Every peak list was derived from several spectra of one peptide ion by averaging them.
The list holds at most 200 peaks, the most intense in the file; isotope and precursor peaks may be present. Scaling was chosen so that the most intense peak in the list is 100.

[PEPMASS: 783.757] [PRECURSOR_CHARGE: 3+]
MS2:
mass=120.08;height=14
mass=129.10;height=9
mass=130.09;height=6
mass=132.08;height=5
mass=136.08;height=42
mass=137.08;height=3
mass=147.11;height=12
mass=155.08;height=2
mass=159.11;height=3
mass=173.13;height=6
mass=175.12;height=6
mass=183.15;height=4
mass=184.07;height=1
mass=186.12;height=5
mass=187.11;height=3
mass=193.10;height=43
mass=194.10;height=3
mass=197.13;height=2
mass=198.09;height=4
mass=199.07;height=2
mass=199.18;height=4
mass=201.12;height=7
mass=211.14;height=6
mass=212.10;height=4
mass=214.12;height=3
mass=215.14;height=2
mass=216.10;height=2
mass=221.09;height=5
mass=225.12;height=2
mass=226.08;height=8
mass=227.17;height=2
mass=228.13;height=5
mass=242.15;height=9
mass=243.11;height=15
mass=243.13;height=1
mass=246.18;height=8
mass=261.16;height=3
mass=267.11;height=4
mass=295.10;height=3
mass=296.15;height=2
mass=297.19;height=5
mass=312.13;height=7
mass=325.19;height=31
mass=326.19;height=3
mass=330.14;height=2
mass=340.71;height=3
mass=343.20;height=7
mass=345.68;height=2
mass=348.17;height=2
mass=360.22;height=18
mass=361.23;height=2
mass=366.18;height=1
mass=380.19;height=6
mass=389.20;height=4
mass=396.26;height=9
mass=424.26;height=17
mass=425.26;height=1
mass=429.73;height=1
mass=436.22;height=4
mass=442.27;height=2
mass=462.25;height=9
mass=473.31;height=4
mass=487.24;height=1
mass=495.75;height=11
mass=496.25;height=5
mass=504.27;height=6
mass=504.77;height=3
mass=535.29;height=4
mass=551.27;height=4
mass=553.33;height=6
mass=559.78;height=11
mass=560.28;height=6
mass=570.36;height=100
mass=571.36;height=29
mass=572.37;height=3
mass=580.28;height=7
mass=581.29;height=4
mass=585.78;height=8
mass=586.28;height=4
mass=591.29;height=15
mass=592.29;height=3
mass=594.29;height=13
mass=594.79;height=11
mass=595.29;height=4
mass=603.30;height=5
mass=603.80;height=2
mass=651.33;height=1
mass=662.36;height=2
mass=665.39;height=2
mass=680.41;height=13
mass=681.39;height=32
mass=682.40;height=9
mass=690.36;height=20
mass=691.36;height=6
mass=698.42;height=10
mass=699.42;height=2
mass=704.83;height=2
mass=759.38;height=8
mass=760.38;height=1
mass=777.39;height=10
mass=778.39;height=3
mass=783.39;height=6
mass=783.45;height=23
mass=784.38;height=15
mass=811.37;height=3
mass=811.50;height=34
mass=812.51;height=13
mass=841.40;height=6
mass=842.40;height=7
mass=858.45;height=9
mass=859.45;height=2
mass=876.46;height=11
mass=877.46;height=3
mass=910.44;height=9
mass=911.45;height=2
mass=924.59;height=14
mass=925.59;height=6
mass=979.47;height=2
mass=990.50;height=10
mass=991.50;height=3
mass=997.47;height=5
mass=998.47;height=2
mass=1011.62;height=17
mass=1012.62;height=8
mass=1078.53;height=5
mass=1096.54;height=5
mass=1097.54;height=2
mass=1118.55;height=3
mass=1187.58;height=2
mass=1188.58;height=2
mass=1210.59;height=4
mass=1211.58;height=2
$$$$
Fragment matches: y1 at 147.11 | y2 at 246.18 | y3 at 360.22 | y4 at 473.31 | y5 at 570.36 | y6 at 698.42 | y7 at 811.50 | y8 at 924.59 | y9 at 1011.62 | b2 at 221.09 | b8 at 811.37 | b9 at 910.44 | b10 at 997.47 | b11 at 1096.54 | b12 at 1210.59 | y1-H2O at 129.10 | y1-NH3 at 130.09 | y3-NH3 at 343.20 | y5-NH3 at 553.33 | y6-NH3 at 681.39 | b10-H2O at 979.47 | b11-H2O at 1078.53 | b14-NH3++ at 704.83 | a2 at 193.10 | a8 at 783.39 | internal-PG at 155.08 | internal-VS-CO at 159.11 | internal-SL-CO at 173.13 | internal-PL-CO at 183.15 | internal-VN-CO at 186.12 | internal-VS at 187.11 | internal-QS-H2O at 198.09 | internal-LL-CO at 199.18 | internal-SL at 201.12 | internal-PL at 211.14 | internal-PGG at 212.10 | internal-VN at 214.12 | internal-QS at 216.10 | internal-LL at 227.17 | internal-LN at 228.13 | internal-LQ at 242.15 | internal-NQ at 243.11 | internal-HE at 267.11 | internal-NQS-H2O at 312.13 | internal-PLN at 325.19 | internal-NQS at 330.14 | internal-HEV-H2O at 348.17 | internal-HEV at 366.18 | internal-IHE at 380.19 | internal-PLNV at 424.26 | internal-QSLL at 442.27 | internal-PGGIH at 462.25 | internal-PGGIHE at 591.29 | Imm-Y at 136.08 | Imm-Y M+1 at 137.08 | a2 M+1 at 194.10 | internal-PLN M+1 at 326.19 | y3 M+1 at 361.23 | internal-PLNV M+1 at 425.26 | y5 M+1 at 571.36 | y5 M+2 at 572.37 | internal-PGGIHE M+1 at 592.29 | y6-NH3 M+1 at 682.40 | y6 M+1 at 699.42 | y7 M+1 at 812.51 | b9 M+1 at 911.45 | y8 M+1 at 925.59 | b10 M+1 at 998.47 | y9 M+1 at 1012.62 | b11 M+1 at 1097.54 | b12 M+1 at 1211.58
Best hit: GYPGGIHEVSVNQSLLQPLNVK [99%]
PTMs: none; Formula: C105H169N29O32; Calculated monoisotopic mass: 2348.2488 Da; Bonds covered: 15 of 21; Source protein: Keratin, type II cytoskeletal 2 epidermal (KRT2, P35908); Residues: 145-166; Protein's organism: Homo sapiens; Order not shown by the fragments: G1-Y2, P3-E8

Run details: Taxonomy: Homo sapiens. Fragmentation was done with HCD.